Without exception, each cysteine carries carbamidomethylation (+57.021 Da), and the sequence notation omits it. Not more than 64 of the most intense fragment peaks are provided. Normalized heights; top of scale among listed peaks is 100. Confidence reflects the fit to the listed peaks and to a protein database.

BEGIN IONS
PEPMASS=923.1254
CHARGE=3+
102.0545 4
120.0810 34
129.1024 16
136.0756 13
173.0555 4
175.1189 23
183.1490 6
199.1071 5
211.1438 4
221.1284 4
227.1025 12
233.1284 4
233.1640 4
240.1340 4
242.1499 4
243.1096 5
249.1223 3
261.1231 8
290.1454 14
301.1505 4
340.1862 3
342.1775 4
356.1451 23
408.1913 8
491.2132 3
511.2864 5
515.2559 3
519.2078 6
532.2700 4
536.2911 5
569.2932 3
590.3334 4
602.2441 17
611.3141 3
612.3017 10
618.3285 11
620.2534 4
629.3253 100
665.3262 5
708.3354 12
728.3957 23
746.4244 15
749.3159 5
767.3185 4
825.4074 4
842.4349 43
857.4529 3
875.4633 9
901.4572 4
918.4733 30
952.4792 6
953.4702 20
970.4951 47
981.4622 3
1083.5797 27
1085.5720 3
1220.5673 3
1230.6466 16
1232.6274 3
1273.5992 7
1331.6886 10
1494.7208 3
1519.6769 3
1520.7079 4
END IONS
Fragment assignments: 102.05 [imm. E] | 120.08 [imm. F] | 136.08 [imm. Y] | 173.06 [b1] | 175.12 [y1] | 183.15 [int PI-CO] | 199.11 [int PE-CO] | 211.14 [int PI] | 221.13 [int TF-CO] | 227.10 [int PE] | 233.13 [int PY-CO] | 242.15 [int IQ] | 243.11 [int QN] | 249.12 [int TF] | 261.12 [int PY] | 290.15 [y2] | 301.15 [b2] | 340.19 [int IPE] | 342.18 [int QNV] | 356.15 [int PEE] | 408.19 [int PYF] | 519.21 [int PEEY] | 532.27 [y4] | 611.31 [y5-H2O] | 612.30 [y5-NH3] | 618.33 [int PYFPI] | 620.25 [int PEEYT] | 629.33 [y5] | 708.34 [b5] | 728.40 [y6] | 825.41 [y7-NH3] | 842.43 [y7] | 918.47 [b7] | 952.48 [y8-H2O] | 953.47 [y8-NH3] | 970.50 [y8] | 1083.58 [y9] | 1230.65 [y10] | 1273.60 [b10] | 1331.69 [y11]
Peptide: (+43.01)-EKPYFPIPEEYTFIQNVPLEDR
Conf.: 60%
Competing matches: EK(+43.01)PYFPIPEEYTFIQNVPLEDR, 5%; something else, 35%
Positional isomers that this scan does not fully resolve.
Observed mass: 2766.354 Da

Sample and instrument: Taxonomy: Homo sapiens. Sample details: strain: MCF7; material: whole cell lysate; extract: affinity pull-down on immobilised UNC0965 (biotinylated UNC0638). Digestion of the proteins employed trypsin. Instrument used: Q Exactive. Charge deconvolution was applied to those fragments whose charge was readable.